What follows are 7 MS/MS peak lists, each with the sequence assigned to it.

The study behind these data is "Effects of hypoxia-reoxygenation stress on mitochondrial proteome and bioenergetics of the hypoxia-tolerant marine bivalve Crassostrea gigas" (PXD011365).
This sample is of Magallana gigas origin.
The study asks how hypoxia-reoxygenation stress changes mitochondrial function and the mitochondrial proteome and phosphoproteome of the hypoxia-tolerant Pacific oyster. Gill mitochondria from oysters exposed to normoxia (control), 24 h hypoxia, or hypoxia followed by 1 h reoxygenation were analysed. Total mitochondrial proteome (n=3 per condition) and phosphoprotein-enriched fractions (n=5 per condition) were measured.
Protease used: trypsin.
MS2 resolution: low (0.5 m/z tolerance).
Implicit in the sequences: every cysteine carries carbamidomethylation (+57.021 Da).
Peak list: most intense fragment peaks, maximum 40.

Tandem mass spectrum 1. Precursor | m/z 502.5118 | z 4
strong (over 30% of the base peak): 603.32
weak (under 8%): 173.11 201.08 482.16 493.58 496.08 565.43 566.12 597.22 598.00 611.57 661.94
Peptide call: SLLNKTEEEEKTDVPFK
Match confidence: 0.90
Annotated peaks: 565.43: y14³⁺; 603.32: y15³⁺; 201.08: b2; 173.11: a2

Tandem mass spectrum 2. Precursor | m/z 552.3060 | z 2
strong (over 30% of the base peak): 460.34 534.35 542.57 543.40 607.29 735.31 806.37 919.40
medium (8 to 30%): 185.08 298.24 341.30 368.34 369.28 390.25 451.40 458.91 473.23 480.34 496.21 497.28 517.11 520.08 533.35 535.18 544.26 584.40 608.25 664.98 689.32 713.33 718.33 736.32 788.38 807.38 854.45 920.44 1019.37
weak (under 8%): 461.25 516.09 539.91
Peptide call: LALAQSSTNAK
Match confidence: 0.99
Annotated peaks: 607.29: y6; 735.31: y7; 368.34: y7²⁺; 806.37: y8; 919.40: y9; 460.34: y9²⁺; 496.21: y10²⁺; 185.08: b2; 298.24: b3; 369.28: b4; 497.28: b5; 584.40: b6; 718.33: y7-NH3; 788.38: y8-H2O; 451.40: y9-H2O²⁺; 480.34: b5-NH3; 341.30: a4; 543.40: precursor-H2O²⁺; 608.25: y6 isotope; 736.32: y7 isotope; 807.38: y8 isotope; 920.44: y9 isotope

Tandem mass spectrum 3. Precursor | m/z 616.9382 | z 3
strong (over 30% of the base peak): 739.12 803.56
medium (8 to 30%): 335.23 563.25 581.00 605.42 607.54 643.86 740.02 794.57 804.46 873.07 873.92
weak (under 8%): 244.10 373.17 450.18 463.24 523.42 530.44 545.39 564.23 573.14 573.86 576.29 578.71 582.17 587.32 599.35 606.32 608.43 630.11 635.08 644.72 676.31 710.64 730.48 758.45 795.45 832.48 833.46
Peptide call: NEEGCVAHEFIIDCR
Match confidence: 0.99
Annotated peaks: 335.23: y2; 450.18: y3; 563.25: y4; 676.31: y5; 581.00: y9²⁺; 739.12: y12²⁺; 803.56: y13²⁺; 244.10: b2; 373.17: b3; 587.32: b10²⁺; 643.86: b11²⁺; 794.57: y13-H2O²⁺; 564.23: y4 isotope

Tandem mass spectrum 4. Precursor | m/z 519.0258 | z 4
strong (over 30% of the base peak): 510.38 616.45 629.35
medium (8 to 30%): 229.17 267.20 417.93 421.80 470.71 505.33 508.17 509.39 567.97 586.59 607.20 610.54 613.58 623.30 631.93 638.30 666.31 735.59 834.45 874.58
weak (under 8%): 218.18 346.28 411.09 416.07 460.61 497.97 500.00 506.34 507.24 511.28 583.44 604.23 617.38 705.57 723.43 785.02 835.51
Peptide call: STQTVVEKRPVDEVTGEAK
Match confidence: 0.99
Annotated peaks: 218.18: y2; 505.33: y5; 604.23: y6; 586.59: y16³⁺; 629.35: y17³⁺; 616.45: b6; 613.58: b11²⁺; 735.59: b13²⁺; 785.02: b14²⁺; 506.34: y5 isotope; 617.38: b6 isotope

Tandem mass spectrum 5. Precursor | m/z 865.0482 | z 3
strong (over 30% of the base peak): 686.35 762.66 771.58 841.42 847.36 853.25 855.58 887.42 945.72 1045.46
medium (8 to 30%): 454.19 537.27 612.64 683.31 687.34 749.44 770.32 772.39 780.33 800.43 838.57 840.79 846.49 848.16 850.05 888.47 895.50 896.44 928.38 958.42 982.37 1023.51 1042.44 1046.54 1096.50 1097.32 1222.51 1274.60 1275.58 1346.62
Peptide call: EAAEM(+15.99)GVVNHSVEQNSDGDAAYQR
Match confidence: 0.90
Annotated peaks: 537.27: y4; 780.33: y7; 895.50: y8; 982.37: y9; 1096.50: y10; 770.32: y14²⁺; 945.72: y17²⁺; 1023.51: y19²⁺; 749.44: b14²⁺; 850.05: b16²⁺; 686.35: b7-H2O; 1222.51: b12-H2O; 687.34: b7-H2O isotope

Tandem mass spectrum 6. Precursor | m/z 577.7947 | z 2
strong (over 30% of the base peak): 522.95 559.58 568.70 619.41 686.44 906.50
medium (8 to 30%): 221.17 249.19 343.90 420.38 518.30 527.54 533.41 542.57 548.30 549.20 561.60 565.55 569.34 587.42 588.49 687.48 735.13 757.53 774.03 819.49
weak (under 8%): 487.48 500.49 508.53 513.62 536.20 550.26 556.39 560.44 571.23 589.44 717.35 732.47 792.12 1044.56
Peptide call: TFSSIAQSWK
Match confidence: 0.99
Annotated peaks: 420.38: y3; 548.30: y4; 619.41: y5; 732.47: y6; 819.49: y7; 906.50: y8; 527.54: y9²⁺; 249.19: b2; 536.20: b5; 518.30: b5-H2O; 717.35: b7-H2O; 221.17: a2; 568.70: precursor-H2O²⁺

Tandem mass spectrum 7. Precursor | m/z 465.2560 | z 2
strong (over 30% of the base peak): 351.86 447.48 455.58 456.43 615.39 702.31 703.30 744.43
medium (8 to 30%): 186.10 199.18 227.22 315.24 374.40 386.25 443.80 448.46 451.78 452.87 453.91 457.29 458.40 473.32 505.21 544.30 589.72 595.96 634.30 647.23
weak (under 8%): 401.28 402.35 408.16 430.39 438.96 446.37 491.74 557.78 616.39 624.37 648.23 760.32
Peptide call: NAEAAAALAK
Match confidence: 0.99
Annotated peaks: 473.32: y5; 544.30: y6; 615.39: y7; 744.43: y8; 408.16: y9²⁺; 186.10: b2; 315.24: b3; 386.25: b4; 456.43: precursor-H2O²⁺; 616.39: y7 isotope